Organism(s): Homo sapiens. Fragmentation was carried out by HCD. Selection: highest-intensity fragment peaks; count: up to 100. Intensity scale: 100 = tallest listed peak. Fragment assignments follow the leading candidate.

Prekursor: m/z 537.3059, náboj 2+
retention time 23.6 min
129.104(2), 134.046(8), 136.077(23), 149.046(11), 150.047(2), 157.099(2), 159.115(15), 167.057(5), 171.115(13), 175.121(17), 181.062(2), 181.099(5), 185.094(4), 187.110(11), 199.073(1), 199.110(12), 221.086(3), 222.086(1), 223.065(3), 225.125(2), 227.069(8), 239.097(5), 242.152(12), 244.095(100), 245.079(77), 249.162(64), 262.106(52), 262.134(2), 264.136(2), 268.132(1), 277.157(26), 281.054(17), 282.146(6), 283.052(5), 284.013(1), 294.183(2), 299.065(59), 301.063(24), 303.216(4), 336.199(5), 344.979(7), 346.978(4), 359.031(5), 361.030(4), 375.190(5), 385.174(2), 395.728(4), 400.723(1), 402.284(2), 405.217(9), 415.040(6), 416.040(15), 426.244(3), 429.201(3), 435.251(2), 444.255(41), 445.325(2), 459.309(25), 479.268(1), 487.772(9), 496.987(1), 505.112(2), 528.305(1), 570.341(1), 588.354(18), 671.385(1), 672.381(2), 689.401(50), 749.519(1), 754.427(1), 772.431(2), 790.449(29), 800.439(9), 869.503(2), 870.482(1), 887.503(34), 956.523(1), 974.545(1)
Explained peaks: 159.115 = a2, 175.121 = y1, 187.110 = b2, 303.216 = y2, 336.199 = y6-18^2, 395.728 = y7^2, 402.284 = y3, 429.201 = internal PTTE, 435.251 = y8-18^2, 444.255 = y8^2, 459.309 = y4, 487.772 = y9^2, 528.305 = precursor-18^2, 570.341 = y5-18, 588.354 = y5, 671.385 = y6-18, 689.401 = y6, 772.431 = y7-18, 790.449 = y7, 870.482 = y8-17, 887.503 = y8, 956.523 = y9-18, 974.545 = y9
Peptide call: VSPTTEGVKR [99%]
Mods: none | Formula: C45H80N14O16 | Calculated mass: 1072.5877 Da | Intensity explained: 30% | Backbone bonds with an ion: 9 of 9 | From protein: Tripartite motif-containing protein 2 (TRIM2, Q9C040) | Position in protein: 427-436